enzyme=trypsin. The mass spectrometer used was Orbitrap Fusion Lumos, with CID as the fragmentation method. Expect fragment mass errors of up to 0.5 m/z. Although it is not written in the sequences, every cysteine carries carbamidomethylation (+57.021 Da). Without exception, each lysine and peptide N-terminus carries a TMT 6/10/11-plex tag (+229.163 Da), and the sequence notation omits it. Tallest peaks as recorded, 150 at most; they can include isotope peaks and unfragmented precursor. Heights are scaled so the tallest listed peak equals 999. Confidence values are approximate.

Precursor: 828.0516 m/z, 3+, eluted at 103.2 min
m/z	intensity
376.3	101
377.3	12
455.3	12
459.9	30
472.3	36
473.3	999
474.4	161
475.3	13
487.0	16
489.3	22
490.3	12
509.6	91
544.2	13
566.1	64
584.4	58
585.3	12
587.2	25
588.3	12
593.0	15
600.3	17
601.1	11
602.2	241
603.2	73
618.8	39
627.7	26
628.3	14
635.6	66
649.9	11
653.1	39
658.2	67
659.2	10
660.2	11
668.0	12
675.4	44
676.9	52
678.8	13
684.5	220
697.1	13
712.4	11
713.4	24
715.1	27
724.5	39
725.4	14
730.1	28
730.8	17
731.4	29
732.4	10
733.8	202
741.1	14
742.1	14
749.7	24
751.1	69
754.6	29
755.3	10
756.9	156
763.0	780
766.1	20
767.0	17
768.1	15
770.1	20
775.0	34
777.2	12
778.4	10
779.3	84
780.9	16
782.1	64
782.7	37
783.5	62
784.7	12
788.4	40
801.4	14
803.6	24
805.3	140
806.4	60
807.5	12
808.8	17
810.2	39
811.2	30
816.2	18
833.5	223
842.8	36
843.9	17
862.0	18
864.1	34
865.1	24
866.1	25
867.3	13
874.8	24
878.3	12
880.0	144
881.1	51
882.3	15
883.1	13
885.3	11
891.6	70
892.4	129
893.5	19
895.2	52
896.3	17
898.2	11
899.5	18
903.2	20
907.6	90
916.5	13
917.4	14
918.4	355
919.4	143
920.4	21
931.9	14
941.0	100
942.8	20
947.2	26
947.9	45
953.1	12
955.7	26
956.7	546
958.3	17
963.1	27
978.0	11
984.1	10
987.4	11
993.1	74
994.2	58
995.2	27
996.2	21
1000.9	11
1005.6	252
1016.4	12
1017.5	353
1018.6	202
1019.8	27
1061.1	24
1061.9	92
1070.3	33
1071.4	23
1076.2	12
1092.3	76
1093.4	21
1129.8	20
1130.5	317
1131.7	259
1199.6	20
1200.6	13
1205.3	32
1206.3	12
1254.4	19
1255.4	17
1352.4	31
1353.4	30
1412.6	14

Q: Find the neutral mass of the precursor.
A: First m/z − 1.00728, then × 3: 2481.133 Da.

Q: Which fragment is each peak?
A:
376.3 y1
473.3 y2
602.2 y3
731.4 y4
788.4 y5
1352.4 y9
472.3 b2
587.2 b3
658.2 b4
805.3 b5
918.4 b6
1017.5 b7
1130.5 b8
941.0 b14++
627.7 y9-H3PO4++
684.5 y10-H3PO4++
892.4 b14-H3PO4++
733.8 y11-H3PO4++ or y10++
956.7 b15-H3PO4++ or y15-H3PO4++
1005.6 b15++ or y15++
1061.9 y16-NH3++ or y16-H2O++
377.3 y1 isotope
474.4 y2 isotope
588.3 b3 isotope
603.2 y3 isotope
659.2 b4 isotope
732.4 y4 isotope
806.4 b5 isotope
919.4 b6 isotope
1018.6 b7 isotope
1131.7 b8 isotope
1353.4 y9 isotope

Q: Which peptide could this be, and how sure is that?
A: LEDAFIVIS[+79.9663]DS[+79.9663]DGEEPK, 99%

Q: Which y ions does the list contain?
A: y1, y2, y3, y4, y5 and y9.

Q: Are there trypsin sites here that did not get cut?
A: None were missed.

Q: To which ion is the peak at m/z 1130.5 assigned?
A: m/z 1130.5 is due to b8, that is, the first 8 residues (LEDAFIVI), charge 1+.